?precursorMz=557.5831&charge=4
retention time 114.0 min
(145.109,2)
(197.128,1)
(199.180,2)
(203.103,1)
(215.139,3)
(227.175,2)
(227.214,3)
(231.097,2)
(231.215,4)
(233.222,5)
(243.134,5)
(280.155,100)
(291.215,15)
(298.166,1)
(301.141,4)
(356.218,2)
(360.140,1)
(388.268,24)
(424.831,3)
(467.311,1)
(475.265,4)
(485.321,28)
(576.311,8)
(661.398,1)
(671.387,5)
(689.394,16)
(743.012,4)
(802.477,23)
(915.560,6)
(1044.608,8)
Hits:
  [iTRAQ4plex]-TTQTLLIELLTEELPPK[iTRAQ4plex] 0.99
Chemical formula: C96[13C]6H175N21[15N]2O31 | Calculated mass: 2226.2966 Da | Error: +3.0 ppm | Explained intensity: 56% | Backbone bonds with an ion: 9 of 16 | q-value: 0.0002 | From protein: Glycine--tRNA ligase beta subunit (glyS, Q5F4Y7) | Position in protein: 2-18 | Species: Neisseria gonorrhoeae | Measured neutral mass: 2226.303 Da
Peaks accounted for: 485.321 [y3], 388.268 [y2], 802.477 [b6], 689.394 [b5], 291.215 [y1], 576.311 [b4], 1044.608 [b8], 915.560 [b7], 671.387 [b5-H2O], 243.134 [int(IE)], 475.265 [b3], 215.139 [int(TL)], 145.109 [tag ion], 231.097 [int(TE)], 356.218 [int(LIE)], 199.180 [int(LL-CO)], 227.175 [int(LL)], 661.398 [a5], 203.103 [int(TE-CO)], 197.128 [int(TL-H2O)], 360.140 [int(TEE)], 467.311 [y3-H2O]

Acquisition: Species sampled: Neisseria gonorrhoeae. Recorded for this sample: material: cells; medium: GC agar; time: 20 h growth; extract: whole-cell lysate, tryptic peptides; itraq channels: reference strain ATCC 49226 (114) and three cephalosporin-resistant clinical isolates (115, 116, 117). The digestion used trypsin. Acquisition instrument: Q Exactive.